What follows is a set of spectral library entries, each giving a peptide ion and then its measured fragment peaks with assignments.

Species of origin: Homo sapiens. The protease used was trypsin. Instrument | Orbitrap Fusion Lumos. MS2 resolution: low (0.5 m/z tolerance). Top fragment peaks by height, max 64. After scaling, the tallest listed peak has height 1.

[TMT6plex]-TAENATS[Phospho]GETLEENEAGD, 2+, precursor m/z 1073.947
484.3 <0.017>
505.5 <0.020> = y5
535.3 <0.016>
643.8 <0.015>
707.6 <0.017>
716.4 <0.028> = b5
763.5 <0.025> = y7
765.2 <0.019>
772.9 <0.020>
774.4 <0.027>
813.5 <0.033>
817.6 <0.065> = b6
828.1 <0.027>
829.2 <0.027>
832.5 <0.035>
880.1 <0.080>
881.8 <0.086>
882.8 <0.078>
888.0 <0.068>
890.2 <0.098>
898.6 <0.091>
899.9 <0.172>
920.1 <0.121>
942.0 <0.137>
943.5 <0.202> = b8-H3PO4
958.0 <0.124>
967.1 <0.141>
968.1 <0.146>
977.0 <0.246>
978.4 <0.134>
987.3 <0.165>
1034.1 <0.162>
1041.7 <0.233> = b8
1044.0 <0.204>
1045.1 <0.213>
1054.0 <1.000>
1055.0 <0.173>
1056.2 <0.521>
1269.8 <0.014>
1277.4 <0.017>
1286.6 <0.066> = b11-H3PO4
1288.3 <0.019>
1330.1 <0.013>
1362.7 <0.028>
1384.8 <0.017> = b11
1414.1 <0.014>
1415.7 <0.037> = b12-H3PO4
1422.5 <0.013>
1431.2 <0.016>
1443.1 <0.014>
1447.7 <0.024>
1484.9 <0.027> = y14-H2O
1495.9 <0.015>
1502.4 <0.015>
1513.5 <0.063>
1534.6 <0.017>
1570.8 <0.013>
1642.6 <0.043> = b13
1688.6 <0.018>
1730.7 <0.015>
1740.4 <0.021>
1756.4 <0.017>
1840.5 <0.015>
1904.2 <0.013>
How sure: strong
Alternative assignments: [TMT6plex]-TAENATSGET[Phospho]LEENEAGD (very weak)